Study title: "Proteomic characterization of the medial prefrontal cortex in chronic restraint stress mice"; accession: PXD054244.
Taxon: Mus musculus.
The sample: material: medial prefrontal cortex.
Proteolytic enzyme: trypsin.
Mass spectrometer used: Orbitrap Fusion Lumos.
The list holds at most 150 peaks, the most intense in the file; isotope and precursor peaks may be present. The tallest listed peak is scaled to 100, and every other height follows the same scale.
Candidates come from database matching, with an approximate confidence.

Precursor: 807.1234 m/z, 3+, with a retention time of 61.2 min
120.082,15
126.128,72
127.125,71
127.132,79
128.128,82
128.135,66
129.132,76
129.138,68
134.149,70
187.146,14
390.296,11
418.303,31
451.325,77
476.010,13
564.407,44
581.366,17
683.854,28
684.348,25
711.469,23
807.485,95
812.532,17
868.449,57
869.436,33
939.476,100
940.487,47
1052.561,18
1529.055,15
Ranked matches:
1) [TMTpro]-LYGDDALENALQTFIK[TMTpro], probability 0.99
PTMs: a TMTpro tag on the N-terminus and a TMTpro tag on K16 | Chemical formula: C98[13C]14H177N21[15N]4O33 | Precursor mass error: +7.9 ppm | Intensity explained: 82% | Bond coverage: 9 of 15 | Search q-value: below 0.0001 | Observed mass: 2418.348 Da | Stretches of unproven order: G3-D5, E8-Q12
Annotated peaks:
451.325,y1 +K[TMTpro]
564.407,y2 +I
711.469,y3 +F
812.532,y4 +T
418.303,b1 +[TMTpro]-L
581.366,b2 +Y
868.449,b5 +GDD
939.476,b6 +A
1052.561,b7 +L
390.296,a1
120.082,Imm-F
126.128,tag reporter
127.125,tag reporter
127.132,tag reporter
128.128,tag reporter
128.135,tag reporter
129.132,tag reporter
129.138,tag reporter
134.149,tag reporter
940.487,b6 isotope